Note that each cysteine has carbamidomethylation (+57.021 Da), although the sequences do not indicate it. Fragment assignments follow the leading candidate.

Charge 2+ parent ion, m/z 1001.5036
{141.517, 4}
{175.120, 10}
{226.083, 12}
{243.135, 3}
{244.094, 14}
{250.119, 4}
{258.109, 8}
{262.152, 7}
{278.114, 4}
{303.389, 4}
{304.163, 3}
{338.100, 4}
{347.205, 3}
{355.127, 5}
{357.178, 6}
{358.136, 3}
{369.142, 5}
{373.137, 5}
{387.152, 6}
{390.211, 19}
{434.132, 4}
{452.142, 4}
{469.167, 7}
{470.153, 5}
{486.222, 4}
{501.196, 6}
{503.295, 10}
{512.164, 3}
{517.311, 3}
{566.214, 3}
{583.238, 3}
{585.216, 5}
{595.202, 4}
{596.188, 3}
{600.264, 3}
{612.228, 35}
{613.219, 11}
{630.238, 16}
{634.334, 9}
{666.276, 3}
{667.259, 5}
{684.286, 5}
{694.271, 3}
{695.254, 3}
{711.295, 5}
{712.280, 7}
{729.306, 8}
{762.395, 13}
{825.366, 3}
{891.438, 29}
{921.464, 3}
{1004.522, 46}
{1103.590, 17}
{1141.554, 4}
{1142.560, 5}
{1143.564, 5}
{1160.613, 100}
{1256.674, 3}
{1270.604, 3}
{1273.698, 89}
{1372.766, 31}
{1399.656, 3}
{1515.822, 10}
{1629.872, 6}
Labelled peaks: 175.12 y1+, 262.15 y2+, 390.21 y4+, 503.30 y5+, 634.33 y6+, 762.40 y7+, 891.44 y8+, 1004.52 y9+, 1103.59 y10+, 1160.61 y11+, 1273.70 y12+, 1372.77 y13+, 1515.82 y14+, 1629.87 y15+, 244.09 b2+, 373.14 b3+, 630.24 b5+, 729.31 b6+, 1256.67 y12-NH3+, 226.08 b2-H2O+, 355.13 b3-H2O+, 469.17 b4-H2O+, 470.15 b4-NH3+, 612.23 b5-H2O+, 711.30 b6-H2O+, 712.28 b6-NH3+, 825.37 b7-NH3+, 243.14 internal E(me)V, 258.11 internal NE(me), 357.18 internal NE(me)V, 358.14 internal NEN, 369.14 internal ENE(me)-H2O, 387.15 internal ENE(me), 486.22 internal ENE(me)V, 501.20 internal NENE(me)
Match: ENENE(me)VLGVIEQMLGASR (prob. 0.90)
Theoretical neutral mass: 2000.9837 Da | Explained intensity: 83% | Bonds covered: 15 of 17 | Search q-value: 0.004 | Species: Methanococcus maripaludis | Precursor neutral mass: 2000.993 Da

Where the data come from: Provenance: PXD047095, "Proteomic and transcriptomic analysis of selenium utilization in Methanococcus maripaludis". organism=Methanococcus maripaludis. Experimental condition: strain: JJ (DSM 2067); genome: CP026606; material: cells; medium: McSe medium. Enzyme used for proteolysis: trypsin. Spectra were recorded on Q Exactive using HCD fragmentation.